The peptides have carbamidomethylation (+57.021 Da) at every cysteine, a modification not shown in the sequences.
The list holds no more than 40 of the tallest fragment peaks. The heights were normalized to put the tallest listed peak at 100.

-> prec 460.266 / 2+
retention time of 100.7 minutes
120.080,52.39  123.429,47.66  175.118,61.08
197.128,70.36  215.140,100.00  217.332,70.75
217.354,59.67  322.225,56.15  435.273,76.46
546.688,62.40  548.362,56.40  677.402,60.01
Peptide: ELEIFLR
ID confidence: 50%
Close rivals: ELEIFIR (confidence 50%)
Leucine and isoleucine cannot be told apart here.
Precursor neutral mass: 918.517 Da
Annotation for the first candidate:
mz,ion
120.08,imm. F
175.12,y1
215.14,a2
435.27,y3
548.36,y4
677.40,y5

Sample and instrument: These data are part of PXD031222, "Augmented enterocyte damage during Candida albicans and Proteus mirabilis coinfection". The study's record names Candida albicans and Proteus mirabilis HI4320. For digestion, trypsin was used. What were the spectra measured on? Q Exactive HF.